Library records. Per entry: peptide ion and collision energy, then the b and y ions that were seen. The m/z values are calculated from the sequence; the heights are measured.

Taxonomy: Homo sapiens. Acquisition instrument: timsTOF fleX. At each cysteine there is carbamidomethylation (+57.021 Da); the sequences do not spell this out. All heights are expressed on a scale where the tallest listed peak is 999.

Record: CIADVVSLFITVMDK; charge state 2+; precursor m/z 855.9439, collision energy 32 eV
345.1591 : 999 (b3)
393.1802 : 349 (y3)
460.1860 : 190 (b4)
559.2545 : 452 (b5)
593.2963 : 389 (y5)
658.3229 : 611 (b6)
858.4390 : 579 (b8)
966.5328 : 71 (y8)
1053.5649 : 262 (y9)
1152.6333 : 159 (y10)
1318.7075 : 444 (b12)

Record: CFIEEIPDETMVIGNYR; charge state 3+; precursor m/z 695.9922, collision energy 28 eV
421.1904 : 417 (b3)
426.7234 : 500 (y7²⁺)
452.2252 : 766 (y3)
509.2467 : 835 (y4)
550.2330 : 643 (b4)
622.3307 : 841 (y5)
647.8085 : 999 (y11²⁺)
679.2756 : 452 (b5)
704.3505 : 150 (y12²⁺)
721.3992 : 493 (y6)
792.3597 : 520 (b6)
833.3931 : 622 (y14²⁺)
852.4396 : 459 (y7)
953.4873 : 62 (y8)
1197.5569 : 349 (y10)
1234.5297 : 280 (b10)
1294.6096 : 274 (y11)
1365.5701 : 308 (b11)
1464.6385 : 246 (b12)

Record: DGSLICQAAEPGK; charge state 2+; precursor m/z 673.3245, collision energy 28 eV
260.0877 : 405 (b3)
301.1870 : 342 (y3)
430.2296 : 325 (y4)
486.2558 : 999 (b5)
501.2668 : 737 (y5)
572.3038 : 405 (y6)
646.2865 : 205 (b6)
700.3624 : 154 (y7)
774.3451 : 320 (b7)
845.3822 : 542 (b8)
860.3931 : 263 (y8)
916.4193 : 274 (b9)
973.4772 : 331 (y9)
1045.4619 : 240 (b10)

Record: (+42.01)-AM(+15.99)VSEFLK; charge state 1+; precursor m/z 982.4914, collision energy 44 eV
360.1588 : 839 (b3)
447.1908 : 882 (b4)
536.3079 : 584 (y4)
576.2334 : 96 (b5)
623.3399 : 276 (y5)
722.4083 : 999 (y6)
723.3018 : 712 (b6)

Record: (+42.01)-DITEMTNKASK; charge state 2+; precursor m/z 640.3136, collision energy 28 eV
547.3198 : 315 (y5)
733.3073 : 369 (b6)
975.4452 : 717 (b8)
1009.4983 : 489 (y9)
1122.5823 : 999 (y10)
1133.5143 : 543 (b10)

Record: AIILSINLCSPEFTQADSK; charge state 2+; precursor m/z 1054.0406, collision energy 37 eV
298.2125 : 437 (b3)
349.1718 : 262 (y3)
411.2966 : 999 (b4)
420.2089 : 593 (y4)
498.3286 : 69 (b5)
548.2675 : 580 (y5)
611.4127 : 425 (b6)
649.3151 : 400 (y6)
725.4556 : 537 (b7)
796.3835 : 418 (y7)
838.5397 : 269 (b8)
998.5703 : 144 (b9)
1022.4789 : 381 (y9)
1085.6023 : 381 (b10)
1109.5110 : 225 (y10)
1269.5416 : 169 (y11)
1609.7527 : 131 (y14)

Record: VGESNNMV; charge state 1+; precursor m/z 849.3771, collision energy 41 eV
373.1718 : 144 (b4)
487.2147 : 831 (b5)
564.2446 : 759 (y5)
601.2576 : 806 (b6)
693.2872 : 518 (y6)
732.2981 : 951 (b7)
750.3087 : 999 (y7)

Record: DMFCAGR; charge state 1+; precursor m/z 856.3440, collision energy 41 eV
394.1431 : 999 (b3)
554.1738 : 266 (b4)
625.2109 : 839 (b5)
682.2324 : 606 (b6)
741.3171 : 489 (y6)

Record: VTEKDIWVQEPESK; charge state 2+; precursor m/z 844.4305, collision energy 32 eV
460.2402 : 646 (y4)
573.2878 : 373 (b5)
589.2828 : 646 (y5)
686.3719 : 999 (b6)
717.3414 : 605 (y6)
816.4098 : 898 (y7)
872.4512 : 545 (b7)
971.5197 : 383 (b8)
1230.6001 : 353 (y10)

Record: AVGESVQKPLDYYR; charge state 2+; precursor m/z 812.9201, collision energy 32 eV
501.2456 : 434 (y3)
543.2773 : 999 (b6)
616.2726 : 618 (y4)
729.3566 : 868 (y5)
799.4308 : 697 (b8)
826.4094 : 749 (y6)
954.5043 : 749 (y7)
1124.5946 : 473 (b11)
1268.6633 : 868 (y10)

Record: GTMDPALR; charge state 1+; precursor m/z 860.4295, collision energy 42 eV
290.1169 : 999 (b3)
456.2929 : 975 (y4)
573.2337 : 606 (b6)
686.3178 : 238 (b7)
702.3604 : 749 (y6)

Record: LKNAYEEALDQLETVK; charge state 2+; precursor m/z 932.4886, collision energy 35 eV
242.1863 : 686 (b2)
347.2289 : 671 (y3)
476.2715 : 760 (y4)
590.3297 : 999 (b5)
717.4141 : 924 (y6)
832.4411 : 879 (y7)
848.4149 : 134 (b7)
1145.6049 : 731 (y10)
1388.7056 : 924 (b12)

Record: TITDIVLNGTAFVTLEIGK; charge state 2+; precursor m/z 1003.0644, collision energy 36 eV
317.2183 : 866 (y3)
431.2137 : 788 (b4)
544.2977 : 633 (b5)
643.3661 : 588 (b6)
660.3926 : 255 (y6)
756.4502 : 999 (b7)
759.4611 : 644 (y7)
906.5295 : 477 (y8)
927.5146 : 444 (b9)
977.5666 : 244 (y9)
1028.5623 : 633 (b10)
1135.6357 : 100 (y11)
1249.6787 : 843 (y12)
1362.7627 : 266 (y13)
1461.8312 : 333 (y14)